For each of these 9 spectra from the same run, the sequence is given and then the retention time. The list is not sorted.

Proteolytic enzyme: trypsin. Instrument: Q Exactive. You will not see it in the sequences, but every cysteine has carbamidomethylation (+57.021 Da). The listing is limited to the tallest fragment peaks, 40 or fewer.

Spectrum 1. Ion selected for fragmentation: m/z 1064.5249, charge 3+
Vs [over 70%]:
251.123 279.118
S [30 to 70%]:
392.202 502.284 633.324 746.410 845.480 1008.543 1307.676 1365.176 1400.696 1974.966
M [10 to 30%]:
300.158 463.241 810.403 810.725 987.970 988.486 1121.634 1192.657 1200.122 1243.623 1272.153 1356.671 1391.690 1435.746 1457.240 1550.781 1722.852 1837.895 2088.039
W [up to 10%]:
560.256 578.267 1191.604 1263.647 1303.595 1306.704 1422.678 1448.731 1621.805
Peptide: FMLADAGSPTLIHDTADENALYVLMPMRV
Conf.: very strong
Runners-up: none
Identified fragments: 279.118 b2; 251.123 a2; 502.284 y4; 1008.543 y8; 746.410 y6; 633.324 y5; 1974.966 y17; 845.480 y7; 1365.176 y25++; 1400.696 y26++; 392.202 b3; 1307.676 y24++; 1272.153 y23++; 1200.122 y21++; 1121.634 y9; 1837.895 y16; 1457.240 y27++; 1722.852 y15; 987.970 y17++; 1435.746 y12; 1391.690 y26-H2O++; 1192.657 y10; 1550.781 y13; 300.158 int. LAD; 1243.623 y22++; 2088.039 y18; 1356.671 y25-NH3++; 463.241 b4; 1191.604 y21-NH3++; 1306.704 y11; 578.267 b5; 1621.805 y14; 560.256 b5-H2O; 1448.731 y27-NH3++
tR = 128.2 min

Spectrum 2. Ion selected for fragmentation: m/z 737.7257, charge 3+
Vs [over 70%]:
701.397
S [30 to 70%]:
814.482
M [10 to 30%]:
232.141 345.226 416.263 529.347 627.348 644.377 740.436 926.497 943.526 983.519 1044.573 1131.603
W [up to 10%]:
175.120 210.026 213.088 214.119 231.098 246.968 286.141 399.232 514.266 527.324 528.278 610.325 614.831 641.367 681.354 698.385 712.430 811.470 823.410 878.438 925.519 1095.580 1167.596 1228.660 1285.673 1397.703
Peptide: VNKGDIIADGPSTELGDLALGR
Conf.: very strong
Runners-up: none
Identified fragments: 701.397 y7; 814.482 y8; 529.347 y5; 943.526 y9; 1044.573 y10; 627.348 b6; 416.263 y4; 740.436 b7; 644.377 y6; 983.519 b10; 232.141 y2; 345.226 y3; 1131.603 y11; 926.497 b9; 811.470 b8; 614.831 y12++; 514.266 b5; 1228.660 y12; 1285.673 y13; 1397.703 b14; 286.141 int. GDI; 231.098 int. TE; 925.519 y9-H2O; 214.119 b2; 175.120 y1; 1167.596 b12; 213.088 int. TE-H2O; 610.325 b6-NH3
tR = 110.0 min

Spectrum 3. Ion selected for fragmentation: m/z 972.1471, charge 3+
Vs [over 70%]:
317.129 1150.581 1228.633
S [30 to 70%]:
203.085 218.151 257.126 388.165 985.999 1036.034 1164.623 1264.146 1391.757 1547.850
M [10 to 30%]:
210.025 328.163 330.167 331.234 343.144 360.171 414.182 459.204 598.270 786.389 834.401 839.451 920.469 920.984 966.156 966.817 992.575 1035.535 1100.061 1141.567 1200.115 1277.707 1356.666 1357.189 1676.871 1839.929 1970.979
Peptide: AMNAAGVTEVMYEGVNIGDKDFSALIAK
Conf.: very strong
Runners-up: none
Identified fragments: 1150.581 y21++; 1228.633 y23++; 317.129 b3; 388.165 b4; 1547.850 y15; 1164.623 y11; 985.999 y18++; 1264.146 y24++; 218.151 y2; 1391.757 y13; 1036.034 y19++ 13C; 203.085 b2; 257.126 int. NAA; 920.469 y17++; 1100.061 y20++; 1676.871 y16; 331.234 y3; 360.171 a4; 1035.535 y19++; 1839.929 y17; 992.575 y9; 1970.979 y18; 459.204 b5; 1277.707 y12; 330.167 int. VTE; 598.270 b7-NH3; 1200.115 y22++; 1356.666 y26++; 966.156 precursor-H2O+++; 1141.567 y21-H2O++
tR = 129.8 min

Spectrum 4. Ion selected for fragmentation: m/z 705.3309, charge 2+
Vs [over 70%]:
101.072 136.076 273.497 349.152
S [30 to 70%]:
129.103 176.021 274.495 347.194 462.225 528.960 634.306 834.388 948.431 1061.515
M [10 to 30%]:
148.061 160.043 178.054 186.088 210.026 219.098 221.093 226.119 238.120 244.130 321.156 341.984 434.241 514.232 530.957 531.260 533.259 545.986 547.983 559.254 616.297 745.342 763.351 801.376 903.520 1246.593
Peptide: YGQLNAETADKAE
Conf.: very strong
Runners-up: none
Identified fragments: 349.152 b3; 136.076 imm. Y; 101.072 imm. Q; 834.388 y8; 1061.515 y10; 634.306 y6; 462.225 y4; 347.194 y3; 763.351 y7; 221.093 b2; 186.088 int. GQ; 244.130 int. DK; 533.259 y5; 616.297 y6-H2O; 559.254 b5-NH3; 148.061 y1; 219.098 y2; 321.156 a3; 1246.593 y12; 531.260 y10++; 745.342 y7-H2O
tR = 50.0 min

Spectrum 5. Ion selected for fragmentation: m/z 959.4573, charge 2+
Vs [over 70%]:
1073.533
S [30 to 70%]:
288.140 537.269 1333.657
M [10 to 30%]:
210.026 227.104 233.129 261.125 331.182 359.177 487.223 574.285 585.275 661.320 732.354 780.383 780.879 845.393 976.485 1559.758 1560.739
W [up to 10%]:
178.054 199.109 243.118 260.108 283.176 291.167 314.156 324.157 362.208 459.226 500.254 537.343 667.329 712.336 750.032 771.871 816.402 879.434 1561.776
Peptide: VGMAPEPYPPFASPDASGK
Conf.: very strong
Runners-up: none
Identified fragments: 1073.533 y11; 537.269 y11++; 1333.657 y13; 288.140 b3; 227.104 int. PE; 1559.758 y15; 574.285 y6; 487.223 int. PEPY; 976.485 y10; 359.177 b4; 261.125 int. PY; 331.182 a4; 233.129 int. PY-CO; 780.879 y15++ 13C; 661.320 y7; 780.383 y15++; 732.354 y8; 845.393 b8; 585.275 b6; 667.329 y13++; 199.109 int. PE-CO; 260.108 int. GMA; 362.208 y4; 459.226 y5-H2O; 324.157 int. PEP; 879.434 y9; 291.167 y3; 500.254 int. PPFAS; 771.871 y15-NH3++
tR = 94.9 min

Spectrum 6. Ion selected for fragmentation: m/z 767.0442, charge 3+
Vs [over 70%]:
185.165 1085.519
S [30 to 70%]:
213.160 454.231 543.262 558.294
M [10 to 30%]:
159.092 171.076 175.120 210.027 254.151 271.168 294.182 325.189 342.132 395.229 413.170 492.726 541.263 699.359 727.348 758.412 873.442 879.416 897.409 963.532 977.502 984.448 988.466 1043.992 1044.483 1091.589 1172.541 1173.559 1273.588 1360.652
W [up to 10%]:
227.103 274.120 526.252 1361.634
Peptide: IVPGVAESWSTSPDDTVYTFK
Conf.: very strong
Runners-up: none
Identified fragments: 1085.519 y9; 185.165 a2; 543.262 y9++; 213.160 b2; 558.294 y4; 454.231 int. PGVAE; 159.092 imm. W; 988.466 y8; 873.442 y7; 1172.541 y10; 395.229 y3; 254.151 int. VPG; 1273.588 y11; 1043.992 y19++; 541.263 y4-NH3; 758.412 y6; 325.189 int. PGVA; 294.182 y2; 274.120 int. SW
tR = 112.7 min

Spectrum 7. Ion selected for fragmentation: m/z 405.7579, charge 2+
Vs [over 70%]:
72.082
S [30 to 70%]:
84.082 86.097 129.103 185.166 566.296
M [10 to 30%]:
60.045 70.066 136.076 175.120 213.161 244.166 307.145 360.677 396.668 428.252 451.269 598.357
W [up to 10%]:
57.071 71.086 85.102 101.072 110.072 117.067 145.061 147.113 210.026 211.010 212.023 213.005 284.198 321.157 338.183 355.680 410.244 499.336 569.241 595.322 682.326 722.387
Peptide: VIAVPSPK
Conf.: very strong
Runners-up: none
Identified fragments: 72.082 imm. V; 86.097 imm. L/I; 185.166 a2; 84.082 imm. K-NH3; 129.103 y1-H2O; 428.252 y4; 598.357 y6; 60.045 imm. S; 244.166 y2; 213.161 b2; 70.066 imm. P; 410.244 y4-H2O; 147.113 y1; 284.198 b3
tR = 45.9 min

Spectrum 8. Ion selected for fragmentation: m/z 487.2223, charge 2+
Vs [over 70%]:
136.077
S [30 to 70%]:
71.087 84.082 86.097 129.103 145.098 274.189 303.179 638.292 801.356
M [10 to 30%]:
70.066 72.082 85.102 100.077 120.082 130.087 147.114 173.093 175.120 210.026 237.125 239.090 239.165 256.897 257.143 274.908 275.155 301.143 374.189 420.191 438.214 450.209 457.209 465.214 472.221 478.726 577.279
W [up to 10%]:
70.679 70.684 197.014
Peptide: ATYGYDQR
Conf.: very strong
Runners-up: none
Identified fragments: 136.077 imm. Y; 638.292 y5; 303.179 y2; 801.356 y6; 145.098 a2; 175.120 y1; 173.093 b2
tR = 35.4 min

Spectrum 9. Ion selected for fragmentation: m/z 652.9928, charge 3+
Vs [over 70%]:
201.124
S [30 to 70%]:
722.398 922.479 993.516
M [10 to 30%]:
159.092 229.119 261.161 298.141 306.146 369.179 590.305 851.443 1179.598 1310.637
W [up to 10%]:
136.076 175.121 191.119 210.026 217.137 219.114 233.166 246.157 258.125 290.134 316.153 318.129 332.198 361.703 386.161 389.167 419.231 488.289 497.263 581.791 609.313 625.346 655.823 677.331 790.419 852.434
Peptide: DISAFLMWAAEPHLEAR
Conf.: very strong
Runners-up: none
Identified fragments: 201.124 a2; 722.398 y6; 993.516 y9; 922.479 y8; 1179.598 y10; 229.119 b2; 306.146 int. SAF; 159.092 imm. W; 851.443 y7; 298.141 b3-H2O; 1310.637 y11; 590.305 y10++; 261.161 int. FL; 369.179 b4-H2O; 246.157 y2; 419.231 int. ISAF; 361.703 y6++; 290.134 int. MW-CO; 316.153 b3; 581.791 y10-NH3++; 175.121 y1; 655.823 y11++; 332.198 int. AFL; 219.114 int. AF; 488.289 y4; 318.129 int. MW; 233.166 int. FL-CO; 191.119 int. AF-CO; 625.346 y5; 497.263 y9++; 389.167 int. MWA; 258.125 int. WA
tR = 126.1 min